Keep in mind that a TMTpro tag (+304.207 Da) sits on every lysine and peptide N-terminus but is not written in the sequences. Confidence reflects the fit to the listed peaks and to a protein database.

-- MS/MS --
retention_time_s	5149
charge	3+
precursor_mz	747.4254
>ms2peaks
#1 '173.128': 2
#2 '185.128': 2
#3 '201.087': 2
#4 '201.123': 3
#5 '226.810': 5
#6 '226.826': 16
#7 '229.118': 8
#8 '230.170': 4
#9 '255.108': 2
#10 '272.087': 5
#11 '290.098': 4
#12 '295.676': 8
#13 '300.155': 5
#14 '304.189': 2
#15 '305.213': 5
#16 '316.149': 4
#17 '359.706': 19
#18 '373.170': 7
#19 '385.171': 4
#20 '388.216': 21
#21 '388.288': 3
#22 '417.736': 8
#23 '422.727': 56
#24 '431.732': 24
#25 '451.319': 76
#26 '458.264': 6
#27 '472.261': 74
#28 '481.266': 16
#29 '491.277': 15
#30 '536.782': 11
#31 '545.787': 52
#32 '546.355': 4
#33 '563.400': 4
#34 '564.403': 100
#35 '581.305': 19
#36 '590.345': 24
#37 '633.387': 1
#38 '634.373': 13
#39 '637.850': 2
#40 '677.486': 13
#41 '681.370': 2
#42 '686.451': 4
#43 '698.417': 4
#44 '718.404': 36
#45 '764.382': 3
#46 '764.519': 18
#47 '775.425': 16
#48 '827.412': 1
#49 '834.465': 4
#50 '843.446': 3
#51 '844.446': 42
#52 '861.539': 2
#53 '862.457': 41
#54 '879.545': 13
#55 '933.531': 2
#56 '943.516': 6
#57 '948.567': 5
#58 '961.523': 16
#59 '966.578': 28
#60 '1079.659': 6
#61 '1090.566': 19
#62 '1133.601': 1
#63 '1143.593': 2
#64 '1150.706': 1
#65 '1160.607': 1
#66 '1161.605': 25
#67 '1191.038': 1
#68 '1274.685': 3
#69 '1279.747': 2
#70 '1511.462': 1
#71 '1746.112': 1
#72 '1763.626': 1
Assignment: ADVQGSVEAISDSLLK (0.99)
Modified residues: only the fixed ones
Error: -0.6 ppm
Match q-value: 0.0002
Interpreted peaks: 451.319 y(1); 564.403 y(2); 677.486 y(3); 764.519 y(4); 879.545 y(5); 966.578 y(6); 1079.659 y(7); 1150.706 y(8); 1279.747 y(9); 491.277 b(2); 590.345 b(3); 718.404 b(4); 775.425 b(5); 862.457 b(6); 961.523 b(7); 1090.566 b(8); 1161.605 b(9); 1274.685 b(10); 861.539 y(5)-H2O; 948.567 y(6)-H2O; 844.446 b(6)-H2O; 943.516 b(7)-H2O; 1143.593 b(9)-H2O; 834.465 a(6); 933.531 a(7); 173.128 internal IS-CO; 185.128 internal AI; 201.087 internal EA; 201.123 internal IS; 229.118 internal VE; 272.087 internal SDS-H2O; 290.098 internal SDS; 300.155 internal VEA; 316.149 internal SVE; 373.170 internal GSVE; 305.213 tag ion

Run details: Proteins were subjected to digestion with trypsin. Acquisition instrument: Orbitrap Fusion Lumos.